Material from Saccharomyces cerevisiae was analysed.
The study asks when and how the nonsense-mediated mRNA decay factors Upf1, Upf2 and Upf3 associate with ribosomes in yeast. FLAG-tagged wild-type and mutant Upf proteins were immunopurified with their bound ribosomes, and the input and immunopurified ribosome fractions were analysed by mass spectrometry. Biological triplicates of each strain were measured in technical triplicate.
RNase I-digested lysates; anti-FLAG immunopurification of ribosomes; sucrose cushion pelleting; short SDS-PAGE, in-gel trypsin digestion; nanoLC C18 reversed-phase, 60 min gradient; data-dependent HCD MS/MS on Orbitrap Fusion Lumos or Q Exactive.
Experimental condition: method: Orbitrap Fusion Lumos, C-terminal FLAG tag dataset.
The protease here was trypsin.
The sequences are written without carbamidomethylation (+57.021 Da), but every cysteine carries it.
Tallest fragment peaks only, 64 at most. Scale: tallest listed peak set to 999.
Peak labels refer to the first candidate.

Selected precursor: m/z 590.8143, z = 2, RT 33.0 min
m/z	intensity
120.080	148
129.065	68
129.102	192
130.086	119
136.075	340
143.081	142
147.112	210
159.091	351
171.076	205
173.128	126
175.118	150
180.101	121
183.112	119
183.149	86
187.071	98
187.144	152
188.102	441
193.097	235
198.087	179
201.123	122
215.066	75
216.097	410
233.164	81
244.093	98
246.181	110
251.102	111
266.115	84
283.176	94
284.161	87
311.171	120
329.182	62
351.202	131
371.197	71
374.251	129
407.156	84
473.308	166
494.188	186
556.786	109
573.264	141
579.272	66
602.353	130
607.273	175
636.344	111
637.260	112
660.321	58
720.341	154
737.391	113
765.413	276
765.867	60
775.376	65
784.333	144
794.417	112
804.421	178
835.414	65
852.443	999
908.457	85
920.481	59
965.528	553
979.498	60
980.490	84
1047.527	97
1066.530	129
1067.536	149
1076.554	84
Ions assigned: y1-H2O 129.102, y1-NH3 130.086, immonium Y 136.075, y1 147.112, int LS-CO 173.128, int LS-H2O 183.112, a2 188.102, b2-H2O 198.087, int LS 201.123, b2 216.097, int EN 244.093, y2 246.181, int SY 251.102, b3-H2O 311.171, b3 329.182, int YEN 407.156, y4 473.308, int SYEN 494.188, b5 579.272, y5 602.353, y6 765.413, y7-NH3 835.414, y7 852.443, y8 965.528
First choice: NTLSYENIVK [99%]
Elemental formula: C52H85N13O18
Calculated monoisotopic mass: 1179.6136 Da
Explained intensity: 52%
Residues the ladder does not order: N1-T2, N7-I8